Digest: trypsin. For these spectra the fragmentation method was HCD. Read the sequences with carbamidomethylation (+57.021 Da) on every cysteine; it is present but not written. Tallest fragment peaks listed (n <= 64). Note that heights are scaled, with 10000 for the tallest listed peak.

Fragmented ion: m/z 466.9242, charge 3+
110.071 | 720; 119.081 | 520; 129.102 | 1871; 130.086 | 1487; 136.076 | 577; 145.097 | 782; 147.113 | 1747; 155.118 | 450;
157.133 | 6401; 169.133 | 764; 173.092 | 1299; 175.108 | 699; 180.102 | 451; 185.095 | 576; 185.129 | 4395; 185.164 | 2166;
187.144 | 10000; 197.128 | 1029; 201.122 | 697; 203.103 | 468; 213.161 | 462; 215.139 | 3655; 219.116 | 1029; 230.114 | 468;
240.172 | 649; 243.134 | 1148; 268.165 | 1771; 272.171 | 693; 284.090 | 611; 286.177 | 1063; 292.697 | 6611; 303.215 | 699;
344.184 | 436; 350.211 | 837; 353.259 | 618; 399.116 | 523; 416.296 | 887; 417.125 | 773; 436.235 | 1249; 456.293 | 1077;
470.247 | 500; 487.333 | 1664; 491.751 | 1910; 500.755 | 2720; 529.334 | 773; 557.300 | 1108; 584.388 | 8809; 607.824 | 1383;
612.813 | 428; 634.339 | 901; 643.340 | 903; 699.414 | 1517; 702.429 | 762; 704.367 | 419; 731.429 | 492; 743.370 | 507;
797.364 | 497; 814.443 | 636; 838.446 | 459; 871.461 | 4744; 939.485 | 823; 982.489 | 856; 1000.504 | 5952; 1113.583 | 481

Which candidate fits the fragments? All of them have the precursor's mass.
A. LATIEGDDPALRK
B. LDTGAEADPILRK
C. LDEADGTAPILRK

Answer: A
Number of matched b and y ions: 19 for A, 4 for B and 4 for C.

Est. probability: 0.99
Fragment assignments:
129.102 y1-H2O
130.086 y1-NH3
145.097 int(AT-CO)
147.113 y1
157.133 a2
173.092 int(AT)
185.129 b2
187.144 int(TI-CO)
197.128 int(TI-H2O)
215.139 int(TI)
243.134 int(IE)
268.165 b3-H2O
286.177 b3
292.697 y5²⁺
303.215 y2
344.184 int(TIE)
350.211 y6²⁺
416.296 y3
417.125 int(EGDD)
436.235 y8²⁺
487.333 y4
491.751 y9-H2O²⁺
500.755 y9²⁺
557.300 y10²⁺
584.388 y5
607.824 y11²⁺
634.339 y12-H2O²⁺
643.340 y12²⁺
699.414 y6
797.364 b8-H2O
814.443 y7
871.461 y8
982.489 y9-H2O
1000.504 y9
1113.583 y10